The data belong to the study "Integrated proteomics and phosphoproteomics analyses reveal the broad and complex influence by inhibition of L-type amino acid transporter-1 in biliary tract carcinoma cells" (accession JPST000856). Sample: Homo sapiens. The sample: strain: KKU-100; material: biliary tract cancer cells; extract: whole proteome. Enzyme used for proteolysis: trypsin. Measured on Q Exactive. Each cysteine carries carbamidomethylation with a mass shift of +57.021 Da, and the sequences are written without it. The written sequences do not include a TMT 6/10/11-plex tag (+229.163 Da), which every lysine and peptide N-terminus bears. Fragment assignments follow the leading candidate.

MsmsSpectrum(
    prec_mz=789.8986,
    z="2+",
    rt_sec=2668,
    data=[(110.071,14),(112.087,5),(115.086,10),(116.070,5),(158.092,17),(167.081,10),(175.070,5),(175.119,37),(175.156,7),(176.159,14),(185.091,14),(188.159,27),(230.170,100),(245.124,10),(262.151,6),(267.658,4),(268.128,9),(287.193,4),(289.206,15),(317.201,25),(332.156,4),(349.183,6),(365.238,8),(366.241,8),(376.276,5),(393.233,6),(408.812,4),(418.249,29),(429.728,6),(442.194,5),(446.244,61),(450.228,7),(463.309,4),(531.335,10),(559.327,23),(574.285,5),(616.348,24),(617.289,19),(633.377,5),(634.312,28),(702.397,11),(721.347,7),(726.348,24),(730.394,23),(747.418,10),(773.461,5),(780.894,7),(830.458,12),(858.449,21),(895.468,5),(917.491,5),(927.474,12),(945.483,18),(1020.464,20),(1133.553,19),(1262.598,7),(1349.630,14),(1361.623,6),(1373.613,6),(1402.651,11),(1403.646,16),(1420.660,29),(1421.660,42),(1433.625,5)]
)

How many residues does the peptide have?
The peptide is 13 residues long.

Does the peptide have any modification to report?
Nope.

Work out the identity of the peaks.
y1 175.119; y2 262.151; y3 349.183; y4 450.228; y6 634.312; y7 721.347; y10 1020.464; y11 1133.553; y12 1262.598; b1 317.201; b2 446.244; b3 559.327; b4 616.348; b5 730.394; b6 858.449; b7 945.483; y1-17 158.092; y2-17 245.124; y3-17 332.156; y6-17 617.289; b7-18 927.474; a1 289.206; a2 418.249; a3 531.335; a5 702.397; a6 830.458; a7 917.491; precursor-18^2 780.894; int. SP-18 167.081; int. SS 175.070; int. SP 185.091; imm R-17 112.087; tag ion 230.170

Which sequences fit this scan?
{"SELGNQSPSTSSR": 0.99}

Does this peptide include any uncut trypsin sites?
None were missed.

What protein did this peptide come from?
Torsin-1A-interacting protein 1 (TOR1AIP1, Q5JTV8), residues 309 to 321.

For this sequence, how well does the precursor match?
That is an error of -1.4 ppm, since the calculated m/z is 789.8997.

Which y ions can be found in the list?
y1, y2, y3, y4, y6, y7, y10, y11 and y12.